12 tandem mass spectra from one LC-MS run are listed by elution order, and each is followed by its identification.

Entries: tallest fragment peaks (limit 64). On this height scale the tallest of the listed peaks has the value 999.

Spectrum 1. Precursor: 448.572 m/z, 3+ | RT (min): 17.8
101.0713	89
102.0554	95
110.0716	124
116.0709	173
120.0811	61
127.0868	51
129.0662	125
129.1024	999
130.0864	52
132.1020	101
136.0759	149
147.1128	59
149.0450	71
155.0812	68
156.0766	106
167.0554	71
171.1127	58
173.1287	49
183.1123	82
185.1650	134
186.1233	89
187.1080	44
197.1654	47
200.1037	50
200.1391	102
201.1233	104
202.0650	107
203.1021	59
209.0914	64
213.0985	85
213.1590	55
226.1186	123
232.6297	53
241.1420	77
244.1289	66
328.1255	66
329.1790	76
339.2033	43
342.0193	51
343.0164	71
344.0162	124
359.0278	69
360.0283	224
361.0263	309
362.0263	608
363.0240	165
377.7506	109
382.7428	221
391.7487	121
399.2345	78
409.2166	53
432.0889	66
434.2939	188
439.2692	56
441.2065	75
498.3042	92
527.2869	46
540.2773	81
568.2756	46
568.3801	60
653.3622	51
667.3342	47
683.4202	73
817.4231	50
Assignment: KAEPTPGKMQGSL - probable, 90%
Modifications: none
Cleavages seen: 4 of 12
Order not shown by the fragments: K1-A2, P4-T5, P6-S12
Ion assignments:
* 101.07 = imm. Q
* 102.06 = imm. E
* 132.10 = y1+
* 183.11 = b2-NH3+
* 200.14 = b2+
* 201.12 = y2-H2O+
* 329.18 = b3+
* 409.22 = y8++
* 527.29 = b5+
* 817.42 = y8+

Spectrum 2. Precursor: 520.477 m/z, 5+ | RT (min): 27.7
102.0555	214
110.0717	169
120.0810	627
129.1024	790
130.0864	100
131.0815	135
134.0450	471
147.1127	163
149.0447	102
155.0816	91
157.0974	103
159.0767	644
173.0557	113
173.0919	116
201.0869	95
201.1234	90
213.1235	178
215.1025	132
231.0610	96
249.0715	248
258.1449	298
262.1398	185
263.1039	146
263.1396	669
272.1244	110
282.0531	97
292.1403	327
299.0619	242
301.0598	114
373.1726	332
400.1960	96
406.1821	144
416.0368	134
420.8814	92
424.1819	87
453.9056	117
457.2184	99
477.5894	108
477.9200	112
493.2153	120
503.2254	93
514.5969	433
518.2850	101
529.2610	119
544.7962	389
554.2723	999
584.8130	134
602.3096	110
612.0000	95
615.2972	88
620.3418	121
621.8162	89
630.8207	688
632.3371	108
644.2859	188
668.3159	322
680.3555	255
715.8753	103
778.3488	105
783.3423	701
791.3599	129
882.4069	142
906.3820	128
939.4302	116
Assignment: KKEVKEEPAEAVGDWRKNIEDK - probable, 90%
Modifications: none
Cleavages seen: 8 of 21
Order not shown by the fragments: E3-E10, W15-E20
Ion assignments:
* 102.06 = imm. E
* 129.10 = b2++
* 130.09 = y1-NH3+
* 147.11 = y1+
* 262.14 = y2+
* 272.12 = AEA internal
* 373.17 = y3-H2O+
* 420.88 = y10+++
* 453.91 = y11+++
* 477.59 = y12+++
* 477.92 = y12+++ M+1
* 544.80 = y8++
* 584.81 = b10++
* 602.31 = y9++
* 621.82 = y10-H2O++
* 630.82 = y10++
* 680.36 = y11++
* 715.88 = y12++

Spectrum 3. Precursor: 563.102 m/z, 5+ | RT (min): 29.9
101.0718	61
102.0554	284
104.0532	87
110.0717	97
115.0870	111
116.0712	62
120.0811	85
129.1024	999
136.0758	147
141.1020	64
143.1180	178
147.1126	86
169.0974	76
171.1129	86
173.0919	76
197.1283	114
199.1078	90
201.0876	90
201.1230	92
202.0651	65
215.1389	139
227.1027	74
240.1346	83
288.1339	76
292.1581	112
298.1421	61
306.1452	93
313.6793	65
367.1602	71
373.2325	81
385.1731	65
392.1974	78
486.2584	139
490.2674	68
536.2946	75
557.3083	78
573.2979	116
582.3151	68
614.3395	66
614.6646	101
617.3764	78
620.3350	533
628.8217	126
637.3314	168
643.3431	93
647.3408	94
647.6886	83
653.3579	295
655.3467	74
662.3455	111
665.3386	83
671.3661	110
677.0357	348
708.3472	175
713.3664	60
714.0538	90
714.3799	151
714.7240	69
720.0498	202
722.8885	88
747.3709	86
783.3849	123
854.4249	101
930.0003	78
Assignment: VKEEPAEAVGDWRKNIEDKADRKK - probable, 90%
Modifications: none
Cleavages seen: 9 of 23
Order not shown by the fragments: V1-E4, G10-D18, A20-K23
Ion assignments:
* 102.06 = imm. E
* 129.10 = y1-H2O+
* 147.11 = y1+
* 292.16 = b5++
* 298.14 = EPA internal
* 373.23 = y6++
* 392.20 = b7++
* 486.26 = b4+
* 617.38 = y5+
* 620.34 = y15+++
* 653.36 = y16+++
* 677.04 = y17+++
* 720.05 = y18+++
* 783.38 = b7+
* 854.42 = b8+
* 930.00 = y15++

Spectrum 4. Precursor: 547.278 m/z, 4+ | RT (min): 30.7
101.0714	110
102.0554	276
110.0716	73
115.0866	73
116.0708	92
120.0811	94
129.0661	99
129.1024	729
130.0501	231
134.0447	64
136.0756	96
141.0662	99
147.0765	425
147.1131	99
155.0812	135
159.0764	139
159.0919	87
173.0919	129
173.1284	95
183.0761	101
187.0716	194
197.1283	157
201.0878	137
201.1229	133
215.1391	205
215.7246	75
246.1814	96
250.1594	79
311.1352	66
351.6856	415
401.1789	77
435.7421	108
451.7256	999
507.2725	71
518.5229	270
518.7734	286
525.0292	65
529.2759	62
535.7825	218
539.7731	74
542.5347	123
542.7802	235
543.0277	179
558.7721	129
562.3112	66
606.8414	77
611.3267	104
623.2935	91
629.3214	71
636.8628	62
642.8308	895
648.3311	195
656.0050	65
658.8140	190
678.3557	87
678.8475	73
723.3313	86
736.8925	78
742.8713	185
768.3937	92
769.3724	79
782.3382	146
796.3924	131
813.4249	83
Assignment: SRVRELEAEVDAEQRRGAD - confident, 99%
Modifications: none
Cleavages seen: 10 of 18
Order not shown by the fragments: S1-R2, V3-R4, E5-L6, V10-D11, Q14-A18
Ion assignments:
* 101.07 = imm. Q
* 102.06 = imm. E
* 129.07 = GA internal
* 134.04 = y1+
* 173.09 = EA-CO internal
* 183.08 = EA-H2O internal
* 187.07 = y2-H2O+
* 201.09 = EA internal
* 250.16 = b4++
* 351.69 = y6++
* 401.18 = y4-NH3+
* 435.74 = b7++
* 451.73 = y8++
* 535.78 = b9++
* 542.78 = p-H2O++++
* 543.03 = p-NH3++++
* 558.77 = y10++
* 611.33 = b5-NH3+
* 623.29 = y11++
* 642.83 = b11++
* 648.33 = y17+++
* 658.81 = y12++
* 678.36 = b12++
* 723.33 = y13++
* 742.87 = b13++

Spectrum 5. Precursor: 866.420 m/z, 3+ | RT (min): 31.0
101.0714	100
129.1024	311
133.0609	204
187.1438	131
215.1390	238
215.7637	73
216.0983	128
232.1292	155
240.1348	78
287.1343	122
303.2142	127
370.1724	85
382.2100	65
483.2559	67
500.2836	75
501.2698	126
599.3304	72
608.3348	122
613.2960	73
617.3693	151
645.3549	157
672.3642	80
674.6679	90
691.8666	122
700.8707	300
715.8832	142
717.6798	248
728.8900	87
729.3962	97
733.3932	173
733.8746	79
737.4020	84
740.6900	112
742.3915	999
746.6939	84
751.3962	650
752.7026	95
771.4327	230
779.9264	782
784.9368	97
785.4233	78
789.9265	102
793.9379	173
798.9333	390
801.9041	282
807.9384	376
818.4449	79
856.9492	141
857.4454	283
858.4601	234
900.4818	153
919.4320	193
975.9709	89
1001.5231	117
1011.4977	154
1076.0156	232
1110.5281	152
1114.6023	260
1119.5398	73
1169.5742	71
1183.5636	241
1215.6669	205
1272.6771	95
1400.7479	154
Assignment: RKVQHEMEEAQERADIAESQVN - probable, 90%
Modifications: none
Cleavages seen: 7 of 21
Order not shown by the fragments: R1-D15
Ion assignments:
* 101.07 = imm. Q
* 133.06 = y1+
* 232.13 = y2+
* 919.43 = b15++
* 975.97 = b16++
* 1011.50 = b17++
* 1076.02 = b18++
* 1110.53 = b19-H2O++
* 1119.54 = b19++
* 1183.56 = b20++

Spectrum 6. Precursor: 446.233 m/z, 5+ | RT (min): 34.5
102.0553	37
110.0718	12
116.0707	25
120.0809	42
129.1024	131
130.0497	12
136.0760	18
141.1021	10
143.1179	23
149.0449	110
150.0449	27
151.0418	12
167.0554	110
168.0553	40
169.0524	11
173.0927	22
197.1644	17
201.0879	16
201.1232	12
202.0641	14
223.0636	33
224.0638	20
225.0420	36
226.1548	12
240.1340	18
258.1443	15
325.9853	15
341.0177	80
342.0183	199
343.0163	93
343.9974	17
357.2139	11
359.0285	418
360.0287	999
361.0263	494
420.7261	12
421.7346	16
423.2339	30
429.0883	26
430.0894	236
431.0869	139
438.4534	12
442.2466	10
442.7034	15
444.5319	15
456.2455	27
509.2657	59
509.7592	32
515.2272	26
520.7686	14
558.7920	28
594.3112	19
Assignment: KEVKEEPAEAVGDWRKNIE - probable, 90%
Modifications: none
Cleavages seen: 7 of 18
Order not shown by the fragments: K1-E2, K4-P7, V11-D13, W14-E19
Ion assignments:
* 102.06 = imm. E
* 130.05 = y1-H2O+
* 240.13 = b2-H2O+
* 258.14 = b2+
* 357.21 = b3+
* 420.73 = b7++
* 423.23 = y6++
* 456.25 = b8++
* 520.77 = b9++
* 558.79 = y9++
* 594.31 = y10++

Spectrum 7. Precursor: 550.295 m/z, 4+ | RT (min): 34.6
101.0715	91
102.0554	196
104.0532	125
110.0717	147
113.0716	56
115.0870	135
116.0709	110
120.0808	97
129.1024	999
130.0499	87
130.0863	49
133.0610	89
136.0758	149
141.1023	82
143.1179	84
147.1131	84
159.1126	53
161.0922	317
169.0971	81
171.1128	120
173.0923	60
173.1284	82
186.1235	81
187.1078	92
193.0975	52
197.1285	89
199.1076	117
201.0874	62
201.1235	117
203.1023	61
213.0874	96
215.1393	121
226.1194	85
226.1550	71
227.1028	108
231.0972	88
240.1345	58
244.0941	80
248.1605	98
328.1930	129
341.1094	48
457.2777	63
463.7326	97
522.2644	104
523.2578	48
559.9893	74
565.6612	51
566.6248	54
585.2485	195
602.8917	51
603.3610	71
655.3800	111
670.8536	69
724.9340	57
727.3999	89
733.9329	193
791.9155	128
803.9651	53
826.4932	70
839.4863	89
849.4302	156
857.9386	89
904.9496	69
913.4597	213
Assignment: KKAEPTPGKMQGSLEDQIVAA - probable, 90%
Modifications: none
Cleavages seen: 9 of 20
Order not shown by the fragments: A3-E4, P5-T6, P7-S13, I18-V19
Ion assignments:
* 101.07 = imm. Q
* 102.06 = imm. E
* 104.05 = imm. M
* 129.10 = b2++
* 161.09 = y2+
* 328.19 = b6++
* 457.28 = b4+
* 566.62 = b16+++
* 655.38 = b6+
* 670.85 = b13++
* 727.40 = b14++
* 791.92 = b15++
* 849.43 = b16++
* 904.95 = b17-NH3++
* 913.46 = b17++

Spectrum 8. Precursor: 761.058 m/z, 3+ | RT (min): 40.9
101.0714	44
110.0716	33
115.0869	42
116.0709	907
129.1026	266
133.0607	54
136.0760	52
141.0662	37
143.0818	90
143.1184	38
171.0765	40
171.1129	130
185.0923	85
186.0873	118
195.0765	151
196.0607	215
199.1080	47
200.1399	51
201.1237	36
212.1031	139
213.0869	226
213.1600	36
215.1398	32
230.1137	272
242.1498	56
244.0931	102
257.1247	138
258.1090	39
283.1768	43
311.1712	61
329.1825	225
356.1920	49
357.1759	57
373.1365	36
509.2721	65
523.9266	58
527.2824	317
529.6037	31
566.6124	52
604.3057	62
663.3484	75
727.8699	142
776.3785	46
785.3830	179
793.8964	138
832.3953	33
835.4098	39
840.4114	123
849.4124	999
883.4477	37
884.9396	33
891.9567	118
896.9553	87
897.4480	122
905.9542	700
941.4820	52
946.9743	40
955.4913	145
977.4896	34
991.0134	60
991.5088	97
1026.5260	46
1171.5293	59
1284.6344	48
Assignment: KAEPTPGKMQGSLEDQIVAANP - confident, 99%
Modifications: none
Cleavages seen: 12 of 21
Order not shown by the fragments: K1-A2, P4-T5, P6-L13
Ion assignments:
* 101.07 = imm. Q
* 115.09 = AA-CO internal
* 116.07 = y1+
* 143.08 = AA internal
* 143.12 = VA-CO internal
* 171.11 = VA internal
* 186.09 = QG internal
* 199.11 = PT internal
* 200.14 = b2+
* 201.12 = SL internal
* 212.10 = y2-H2O+
* 213.09 = y2-NH3+
* 213.16 = IV internal
* 230.11 = y2+
* 242.15 = QI internal
* 244.09 = DQ internal
* 257.12 = AAN internal
* 283.18 = PGK internal
* 311.17 = b3-H2O+
* 329.18 = b3+
* 356.19 = VAAN internal
* 357.18 = DQI internal
* 373.14 = EDQ internal
* 509.27 = b5-H2O+
* 527.28 = b5+
* 663.35 = b13++
* 727.87 = b14++
* 776.38 = b15-H2O++
* 785.38 = b15++
* 840.41 = b16-H2O++
* 849.41 = b16++
* 896.96 = b17-H2O++
* 897.45 = b17-NH3++
* 905.95 = b17++
* 946.97 = b18-NH3++
* 955.49 = b18++
* 991.01 = b19++
* 991.51 = b19++ M+1
* 1026.53 = b20++

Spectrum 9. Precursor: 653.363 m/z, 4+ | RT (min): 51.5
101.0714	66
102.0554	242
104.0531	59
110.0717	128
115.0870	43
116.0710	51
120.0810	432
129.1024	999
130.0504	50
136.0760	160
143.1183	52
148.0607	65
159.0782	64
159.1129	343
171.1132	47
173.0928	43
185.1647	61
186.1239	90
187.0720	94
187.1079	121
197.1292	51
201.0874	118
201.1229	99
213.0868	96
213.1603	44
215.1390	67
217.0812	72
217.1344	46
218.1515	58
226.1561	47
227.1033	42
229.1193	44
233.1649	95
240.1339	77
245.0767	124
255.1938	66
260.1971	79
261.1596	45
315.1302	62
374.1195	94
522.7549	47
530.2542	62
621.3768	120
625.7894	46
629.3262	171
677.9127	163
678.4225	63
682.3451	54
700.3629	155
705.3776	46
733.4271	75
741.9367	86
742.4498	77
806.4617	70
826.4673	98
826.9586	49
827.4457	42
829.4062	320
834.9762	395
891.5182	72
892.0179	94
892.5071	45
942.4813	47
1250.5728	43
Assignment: KQADSVAELGEQIDNLQRVKQKL - probable, 90%
Modifications: none
Cleavages seen: 10 of 22
Order not shown by the fragments: K1-S5, D14-Q21, K22-L23
Ion assignments:
* 101.07 = imm. Q
* 102.06 = imm. E
* 120.08 = b2-H2O++
* 240.13 = b2-NH3+
* 260.20 = y2+
* 315.13 = QAD internal
* 530.25 = b5+
* 621.38 = y10++
* 629.33 = b6+
* 677.91 = y11++
* 682.35 = b7-H2O+
* 700.36 = b7+
* 733.43 = y12-NH3++
* 741.94 = y12++
* 806.46 = y13++
* 826.47 = y14-NH3++
* 829.41 = b8+
* 834.98 = y14++
* 891.52 = y15++
* 892.02 = y15++ M+1
* 942.48 = b9+

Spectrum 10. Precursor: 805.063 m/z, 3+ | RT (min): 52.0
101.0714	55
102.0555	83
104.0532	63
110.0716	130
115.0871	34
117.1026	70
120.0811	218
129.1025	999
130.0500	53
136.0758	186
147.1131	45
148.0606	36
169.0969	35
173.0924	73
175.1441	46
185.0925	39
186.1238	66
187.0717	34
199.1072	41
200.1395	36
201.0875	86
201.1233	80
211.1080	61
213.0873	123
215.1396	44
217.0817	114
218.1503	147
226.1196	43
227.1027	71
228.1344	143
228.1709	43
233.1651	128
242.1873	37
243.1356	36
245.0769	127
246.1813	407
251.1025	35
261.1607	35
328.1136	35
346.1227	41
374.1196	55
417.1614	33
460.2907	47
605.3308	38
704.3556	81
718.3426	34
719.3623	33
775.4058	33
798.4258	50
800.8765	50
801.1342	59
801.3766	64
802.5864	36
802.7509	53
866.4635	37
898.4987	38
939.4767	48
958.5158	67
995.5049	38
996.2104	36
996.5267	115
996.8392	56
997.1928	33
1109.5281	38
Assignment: FLKAGDSDGDGKIGADEFAAMVKA - probable, 90%
Modifications: none
Cleavages seen: 6 of 23
Order not shown by the fragments: F1-L2, K3-A4, G5-S7, D8-D10, G11-I13, G14-V22, K23-A24
Ion assignments:
* 102.06 = imm. E
* 104.05 = imm. M
* 120.08 = imm. F
* 186.12 = b3-H2O++
* 200.14 = y2-H2O+
* 201.12 = y2-NH3+
* 218.15 = y2+
* 233.17 = a2+
* 261.16 = b2+
* 460.29 = b4+
* 704.36 = y14++
* 718.34 = y22+++
* 719.36 = b7+
* 1109.53 = y11+

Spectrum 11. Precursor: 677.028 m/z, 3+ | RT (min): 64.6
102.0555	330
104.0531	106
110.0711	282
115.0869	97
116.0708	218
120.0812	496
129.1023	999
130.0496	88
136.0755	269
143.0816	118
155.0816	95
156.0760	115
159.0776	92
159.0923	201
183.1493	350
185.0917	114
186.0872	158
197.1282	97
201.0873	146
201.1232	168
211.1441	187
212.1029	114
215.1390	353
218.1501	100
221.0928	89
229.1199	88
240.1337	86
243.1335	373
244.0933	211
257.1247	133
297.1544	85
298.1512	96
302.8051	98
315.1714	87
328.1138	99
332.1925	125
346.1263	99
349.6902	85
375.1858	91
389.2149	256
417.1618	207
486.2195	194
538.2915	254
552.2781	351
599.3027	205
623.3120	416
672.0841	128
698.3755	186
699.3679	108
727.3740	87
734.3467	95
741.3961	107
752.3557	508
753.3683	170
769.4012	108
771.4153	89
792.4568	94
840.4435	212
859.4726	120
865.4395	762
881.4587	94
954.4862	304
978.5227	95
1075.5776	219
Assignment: LEDQIVAANPLLEAYGNAK - confident, 99%
Modifications: none
Cleavages seen: 15 of 18
Order not shown by the fragments: L1-E2, D3-Q4, A18-K19
Ion assignments:
* 102.06 = imm. E
* 115.09 = AA-CO internal
* 129.10 = y1-H2O+
* 136.08 = imm. Y
* 143.08 = AA internal
* 183.15 = PL-CO internal
* 186.09 = AN internal
* 201.09 = EA internal
* 201.12 = y2-NH3+
* 211.14 = PL internal
* 212.10 = NP internal
* 215.14 = a2+
* 218.15 = y2+
* 221.09 = YG internal
* 243.13 = b2+
* 244.09 = DQ internal
* 257.12 = AAN internal
* 332.19 = y3+
* 389.21 = y4+
* 486.22 = b4+
* 538.29 = y10++
* 552.28 = y5+
* 599.30 = b5+
* 623.31 = y6+
* 698.38 = b6+
* 734.35 = y7-H2O+
* 752.36 = y7+
* 769.40 = b7+
* 840.44 = b8+
* 865.44 = y8+
* 954.49 = b9+
* 978.52 = y9+
* 1075.58 = y10+

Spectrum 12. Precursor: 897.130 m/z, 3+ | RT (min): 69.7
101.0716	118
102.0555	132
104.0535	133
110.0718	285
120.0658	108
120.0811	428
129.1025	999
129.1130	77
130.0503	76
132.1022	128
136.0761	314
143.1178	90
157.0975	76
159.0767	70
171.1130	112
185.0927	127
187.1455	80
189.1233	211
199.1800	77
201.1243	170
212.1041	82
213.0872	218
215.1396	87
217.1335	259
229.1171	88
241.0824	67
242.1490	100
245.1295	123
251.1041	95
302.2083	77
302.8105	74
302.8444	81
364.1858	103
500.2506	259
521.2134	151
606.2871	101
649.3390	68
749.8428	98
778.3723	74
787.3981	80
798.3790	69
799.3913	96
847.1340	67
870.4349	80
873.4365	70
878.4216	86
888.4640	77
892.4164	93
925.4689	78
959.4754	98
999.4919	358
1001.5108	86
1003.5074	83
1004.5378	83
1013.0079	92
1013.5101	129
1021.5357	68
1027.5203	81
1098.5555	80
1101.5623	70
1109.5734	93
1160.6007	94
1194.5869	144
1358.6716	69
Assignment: KQREEQAEPDGTEVADKISYLLGL - probable, 90%
Modifications: none
Cleavages seen: 10 of 23
Order not shown by the fragments: K1-Q6, P9-D10, G11-E13, V14-D16, K17-I18, S19-L21
Ion assignments:
* 101.07 = imm. Q
* 102.06 = imm. E
* 120.08 = b2-H2O++
* 129.11 = imm. R
* 132.10 = y1+
* 136.08 = imm. Y
* 171.11 = y2-H2O+
* 189.12 = y2+
* 302.21 = y3+
* 364.19 = ISY internal
* 500.25 = b8++
* 606.29 = b10++
* 749.84 = b13++
* 799.39 = b6+
* 870.43 = b7+
* 892.42 = b16++
* 999.49 = b8+
* 1001.51 = y19-NH3++
* 1013.01 = b18++
* 1013.51 = b18++ M+1
* 1194.59 = b21++

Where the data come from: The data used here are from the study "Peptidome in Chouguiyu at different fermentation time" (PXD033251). Species sampled: Siniperca chuatsi. The study profiles the peptidome of Chouguiyu, a traditional fermented mandarin fish, after 0, 4 and 8 days of fermentation, with three samples per time point. It aims to identify ACE inhibitory peptides, their precursor proteins, and the microbes whose proteases may form them. Recorded for this sample: material: fermented fish (Chouguiyu); treatment: spontaneous fermentation; time: 8 days fermentation; extract: peptide extract (0.01 M HCl, ethanol deproteinised). No enzymatic digestion preceded the measurement of these peptides. Fragmentation was carried out by HCD, with Q Exactive HF as the instrument.